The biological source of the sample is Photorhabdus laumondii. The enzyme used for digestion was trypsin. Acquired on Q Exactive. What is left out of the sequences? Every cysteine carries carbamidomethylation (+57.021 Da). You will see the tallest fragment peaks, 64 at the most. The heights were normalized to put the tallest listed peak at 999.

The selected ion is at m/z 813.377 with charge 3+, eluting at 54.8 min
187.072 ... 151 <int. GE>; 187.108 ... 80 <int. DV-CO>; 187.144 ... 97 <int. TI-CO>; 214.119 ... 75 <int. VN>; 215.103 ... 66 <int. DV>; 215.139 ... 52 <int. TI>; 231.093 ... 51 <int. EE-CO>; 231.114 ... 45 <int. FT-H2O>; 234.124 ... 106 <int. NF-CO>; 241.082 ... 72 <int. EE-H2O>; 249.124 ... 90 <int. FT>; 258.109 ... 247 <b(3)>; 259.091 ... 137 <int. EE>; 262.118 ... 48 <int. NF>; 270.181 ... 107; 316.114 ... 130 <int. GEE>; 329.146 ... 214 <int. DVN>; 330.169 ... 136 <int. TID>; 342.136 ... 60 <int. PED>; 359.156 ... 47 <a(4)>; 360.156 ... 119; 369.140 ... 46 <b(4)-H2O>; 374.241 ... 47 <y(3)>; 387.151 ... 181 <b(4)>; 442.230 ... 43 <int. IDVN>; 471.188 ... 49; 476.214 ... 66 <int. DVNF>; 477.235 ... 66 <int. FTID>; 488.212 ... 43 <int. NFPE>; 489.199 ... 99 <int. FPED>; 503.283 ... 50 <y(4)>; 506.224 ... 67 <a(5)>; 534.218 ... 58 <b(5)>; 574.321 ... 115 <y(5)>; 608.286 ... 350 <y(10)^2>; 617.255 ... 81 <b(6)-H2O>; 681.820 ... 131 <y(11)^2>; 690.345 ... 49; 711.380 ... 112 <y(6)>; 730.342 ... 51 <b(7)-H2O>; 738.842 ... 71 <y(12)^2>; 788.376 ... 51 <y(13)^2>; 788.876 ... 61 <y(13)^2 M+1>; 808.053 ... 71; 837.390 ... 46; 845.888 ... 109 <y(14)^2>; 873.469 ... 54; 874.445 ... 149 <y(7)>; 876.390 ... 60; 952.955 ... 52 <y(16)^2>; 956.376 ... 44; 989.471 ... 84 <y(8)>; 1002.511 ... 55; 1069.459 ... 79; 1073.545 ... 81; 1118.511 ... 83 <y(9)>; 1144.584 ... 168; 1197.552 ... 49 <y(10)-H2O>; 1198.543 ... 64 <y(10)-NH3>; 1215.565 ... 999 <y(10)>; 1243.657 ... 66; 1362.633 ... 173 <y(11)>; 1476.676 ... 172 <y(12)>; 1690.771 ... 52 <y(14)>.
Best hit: AGEEFTIDVNFPEDYHAENLK
Match probability: 0.99
PTMs: none
Cleavages seen: 15 of 20
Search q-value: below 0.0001
Protein match: Trigger factor (tig, Q7N0L2)
Location: 207-227
Observed mass: 2437.109 Da